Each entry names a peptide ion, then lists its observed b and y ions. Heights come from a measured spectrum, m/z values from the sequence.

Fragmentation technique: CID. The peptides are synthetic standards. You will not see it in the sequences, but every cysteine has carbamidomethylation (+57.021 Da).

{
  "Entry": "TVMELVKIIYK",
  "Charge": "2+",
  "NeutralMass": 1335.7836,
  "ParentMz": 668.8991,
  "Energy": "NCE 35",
  "msms": [[201.123,50,"b2"],[310.176,160,"y2"],[332.164,20,"b3"],[382.257,20,"y6++"],[423.260,90,"y3"],[438.799,40,"y7++"],[457.773,150,"b8++"],[461.206,60,"b4"],[503.321,40,"y8++"],[536.344,210,"y4"],[568.841,1000,"y9++"],[574.291,80,"b5"],[595.846,20,"b10++"],[618.375,110,"y10++"],[673.359,30,"b6"],[763.508,220,"y6"],[801.454,20,"b7"],[876.592,220,"y7"],[914.538,120,"b8"],[1005.634,190,"y8"],[1027.622,150,"b9"],[1136.675,270,"y9"],[1190.685,90,"b10"]]
}

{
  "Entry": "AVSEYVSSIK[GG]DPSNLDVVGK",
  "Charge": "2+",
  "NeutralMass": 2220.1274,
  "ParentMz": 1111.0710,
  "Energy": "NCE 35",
  "msms": [[402.271,40,"y4"],[517.298,50,"y5"],[550.251,60,"b5"],[630.382,40,"y6"],[643.341,20,"y11++"],[649.319,50,"b6"],[699.883,10,"y12++"],[736.351,30,"b7"],[744.425,70,"y7"],[786.915,50,"y14++"],[823.383,40,"b8"],[831.457,90,"y8"],[836.449,40,"y15++"],[910.439,20,"b16++"],[917.981,20,"y16++"],[928.510,1000,"y9"],[936.467,70,"b9"],[959.973,10,"b17++"],[982.502,30,"y17++"],[1009.507,20,"b18++"],[1026.018,130,"y18++"],[1038.018,20,"b19++"],[1043.537,380,"y10"],[1075.552,20,"y19++"],[1178.605,90,"b10"],[1285.675,550,"y11"],[1293.632,430,"b11"],[1398.759,120,"y12"],[1477.717,20,"b13"],[1485.791,160,"y13"],[1572.823,290,"y14"],[1591.760,20,"b14"],[1671.891,90,"y15"],[1704.844,20,"b15"],[1819.871,50,"b16"],[1918.939,60,"b17"]]
}

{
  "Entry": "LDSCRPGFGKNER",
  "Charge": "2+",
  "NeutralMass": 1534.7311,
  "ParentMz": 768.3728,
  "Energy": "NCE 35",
  "msms": [[404.209,20,"y7++"],[530.786,10,"y9++"],[603.321,20,"y5"],[632.282,50,"b5"],[654.317,1000,"y11++"],[729.335,30,"b6"],[750.389,60,"y6"],[904.464,110,"y8"],[1361.627,40,"b12"]]
}

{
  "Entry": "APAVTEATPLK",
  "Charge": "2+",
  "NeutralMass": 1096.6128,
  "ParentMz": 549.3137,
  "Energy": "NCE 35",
  "msms": [[169.097,100,"b2"],[240.134,150,"b3"],[260.197,10,"y2"],[339.203,260,"b4"],[357.250,190,"y3"],[380.216,20,"y7++"],[440.250,70,"b5"],[458.297,230,"y4"],[465.269,20,"y9++"],[513.795,930,"y10++"],[529.334,140,"y5"],[569.293,60,"b6"],[640.330,110,"b7"],[658.377,230,"y6"],[741.378,90,"b8"],[759.425,1000,"y7"],[858.493,290,"y8"],[929.530,370,"y9"],[951.515,50,"b10"],[1026.583,20,"y10"]]
}

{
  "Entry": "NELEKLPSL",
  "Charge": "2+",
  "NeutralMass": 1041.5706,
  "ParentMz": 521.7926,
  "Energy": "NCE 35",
  "msms": [[219.134,30,"y2"],[244.093,470,"b2"],[316.187,530,"y3"],[357.177,420,"b3"],[400.250,20,"y7++"],[412.729,50,"b7++"],[429.271,90,"y4"],[456.245,150,"b8++"],[464.771,40,"y8++"],[486.219,200,"b4"],[557.366,290,"y5"],[614.314,90,"b5"],[686.408,680,"y6"],[727.398,510,"b6"],[799.492,1000,"y7"],[824.451,10,"b7"],[911.483,60,"b8"]]
}

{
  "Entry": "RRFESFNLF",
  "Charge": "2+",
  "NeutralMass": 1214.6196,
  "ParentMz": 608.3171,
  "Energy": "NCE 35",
  "msms": [[279.170,50,"y2"],[295.164,110,"b4++"],[313.210,50,"b2"],[338.680,40,"b5++"],[412.214,50,"b6++"],[460.278,360,"b3"],[469.236,1000,"b7++"],[525.778,280,"b8++"],[530.267,10,"y8++"],[589.320,80,"b4"],[627.314,10,"y5"],[823.421,20,"b6"],[903.425,40,"y7"],[937.464,50,"b7"],[1050.548,20,"b8"],[1059.526,20,"y8"]]
}

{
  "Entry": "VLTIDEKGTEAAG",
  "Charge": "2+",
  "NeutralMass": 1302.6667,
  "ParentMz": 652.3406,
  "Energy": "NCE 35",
  "msms": [[213.160,80,"b2"],[218.114,30,"y3"],[314.207,100,"b3"],[347.156,30,"y4"],[381.685,70,"y8++"],[400.232,10,"b7++"],[427.292,50,"b4"],[428.742,30,"b8++"],[439.199,20,"y9++"],[448.204,10,"y5"],[479.266,10,"b9++"],[495.741,20,"y10++"],[505.225,50,"y6"],[542.318,100,"b5"],[543.787,160,"b10++"],[546.264,140,"y11++"],[579.306,990,"b11++"],[602.806,60,"y12++"],[614.825,1000,"b12++"],[633.320,80,"y7"],[671.361,70,"b6"],[762.363,130,"y8"],[799.456,80,"b7"],[856.477,30,"b8"],[877.390,350,"y9"],[957.525,100,"b9"],[990.474,150,"y10"],[1086.568,160,"b10"],[1091.521,520,"y11"],[1157.605,150,"b11"]]
}

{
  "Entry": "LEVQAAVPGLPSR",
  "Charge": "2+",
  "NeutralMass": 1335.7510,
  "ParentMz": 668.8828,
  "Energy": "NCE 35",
  "msms": [[243.134,20,"b2"],[342.202,30,"b3"],[359.204,130,"y3"],[470.261,30,"b4"],[498.285,20,"y10++"],[529.309,20,"y5"],[541.298,50,"b5"],[547.819,50,"y11++"],[612.335,120,"b6"],[626.362,1000,"y6"],[711.404,500,"b7"],[725.430,150,"y7"],[796.468,130,"y8"],[808.456,10,"b8"],[867.505,90,"y9"],[978.562,150,"b10"],[995.563,40,"y10"],[1094.632,10,"y11"]]
}